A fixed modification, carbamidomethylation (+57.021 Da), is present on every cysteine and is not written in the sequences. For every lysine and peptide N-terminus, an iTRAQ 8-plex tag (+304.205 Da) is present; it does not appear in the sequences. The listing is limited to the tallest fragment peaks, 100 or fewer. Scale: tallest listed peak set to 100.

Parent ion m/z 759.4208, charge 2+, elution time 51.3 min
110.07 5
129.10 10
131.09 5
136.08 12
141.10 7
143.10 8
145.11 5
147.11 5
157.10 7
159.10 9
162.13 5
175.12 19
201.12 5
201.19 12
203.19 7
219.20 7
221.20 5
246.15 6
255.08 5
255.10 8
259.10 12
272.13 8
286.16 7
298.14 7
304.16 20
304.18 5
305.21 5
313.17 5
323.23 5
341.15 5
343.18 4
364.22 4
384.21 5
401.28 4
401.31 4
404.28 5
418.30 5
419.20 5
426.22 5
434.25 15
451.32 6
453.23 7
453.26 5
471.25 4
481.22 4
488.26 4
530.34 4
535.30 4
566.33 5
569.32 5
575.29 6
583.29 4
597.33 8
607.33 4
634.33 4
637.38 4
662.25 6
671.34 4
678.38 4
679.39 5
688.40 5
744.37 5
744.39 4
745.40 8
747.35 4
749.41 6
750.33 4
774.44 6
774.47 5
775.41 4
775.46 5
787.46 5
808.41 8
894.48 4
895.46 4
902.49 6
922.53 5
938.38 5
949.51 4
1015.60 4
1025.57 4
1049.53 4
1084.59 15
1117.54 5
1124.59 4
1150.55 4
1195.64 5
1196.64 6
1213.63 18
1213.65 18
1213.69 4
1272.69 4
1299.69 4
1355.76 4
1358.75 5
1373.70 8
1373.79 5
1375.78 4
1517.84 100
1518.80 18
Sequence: EYFPFELLR - 0.85
Formula: C67[13C]7H108N15[15N]O18; Calculated mass: 1516.8233 Da; Precursor mass error: +2.5 ppm; Intensity explained: 12%; Cleavages seen: 4 of 8; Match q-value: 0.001; Measured neutral mass: 1516.827 Da; Order not shown by the fragments: Y2-F3, P4-E6
Fragment assignments: {"175.12": "y1", "401.28": "y3", "774.44": "y6", "1084.59": "y8", "434.25": "b1", "744.39": "b3", "1117.54": "b6", "569.32": "a2", "136.08": "immonium Y", "305.21": "whole tag"}

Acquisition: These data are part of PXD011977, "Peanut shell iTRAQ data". The analysed material came from Arachis hypogaea. The proteins underwent trypsin digestion. Data acquired on TripleTOF 5600.